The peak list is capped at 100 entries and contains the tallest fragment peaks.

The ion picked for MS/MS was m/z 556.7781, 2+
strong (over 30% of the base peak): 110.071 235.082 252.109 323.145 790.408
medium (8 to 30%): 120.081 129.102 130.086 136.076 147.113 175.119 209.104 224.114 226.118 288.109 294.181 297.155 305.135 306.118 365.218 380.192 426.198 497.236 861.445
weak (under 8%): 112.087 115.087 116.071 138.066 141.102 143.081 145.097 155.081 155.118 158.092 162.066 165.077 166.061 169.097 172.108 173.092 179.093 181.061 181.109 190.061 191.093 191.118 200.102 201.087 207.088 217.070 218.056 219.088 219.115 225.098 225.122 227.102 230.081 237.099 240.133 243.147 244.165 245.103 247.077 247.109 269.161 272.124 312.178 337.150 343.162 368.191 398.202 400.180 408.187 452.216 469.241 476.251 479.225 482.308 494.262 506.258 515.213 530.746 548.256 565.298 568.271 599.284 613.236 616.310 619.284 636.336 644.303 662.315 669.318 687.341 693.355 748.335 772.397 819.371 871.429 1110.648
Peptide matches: {"NHAPGAAEAFK": 0.99}
Modified residues: none
Elemental formula: C49H73N15O15
Theoretical neutral mass: 1111.5411 Da
Intensity explained: 73%
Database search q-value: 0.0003
Measured neutral mass: 1111.542 Da
Peak assignments: {"immonium H": 110.07, "int. AA-CO": 115.09, "immonium F": 120.08, "y1-H2O": 129.10, "y1-NH3": 130.09, "int. AP-CO": 141.10, "int. AA": 143.08, "y1": 147.11, "int. PG": 155.08, "int. AP": 169.10, "int. AE-CO": 173.09, "int. HA-CO": 181.11, "int. AF-CO": 191.12, "int. GAA": 200.10, "int. AE": 201.09, "int. HA": 209.10, "int. AF": 219.12, "a2": 224.11, "int. APG": 226.12, "b2-NH3": 235.08, "b2": 252.11, "int. AAE": 272.12, "y2": 294.18, "int. APGA": 297.16, "b3-H2O": 305.14, "b3-NH3": 306.12, "b3": 323.15, "int. AAEA": 343.16, "y3": 365.22, "int. PGAAE": 426.20, "y4-H2O": 476.25, "y4": 494.26, "int. PGAAEA": 497.24, "b6": 548.26, "y5": 565.30, "y6": 636.34, "y7": 693.36, "b8": 748.34, "y8-H2O": 772.40, "y8": 790.41, "b9": 819.37, "y9": 861.45}

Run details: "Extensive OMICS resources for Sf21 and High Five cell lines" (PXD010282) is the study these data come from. Organisms in this study: Spodoptera frugiperda and Trichoplusia ni. Sample details: strain: Sf21; material: cells; extract: tryptic peptides, high pH reversed-phase prefractionated; method: MaxQuant Andromeda peak list, HCD FTMS. Protein cleavage by trypsin. Processing: isotope clusters collapsed and converted to charge 1; other peaks left as measured.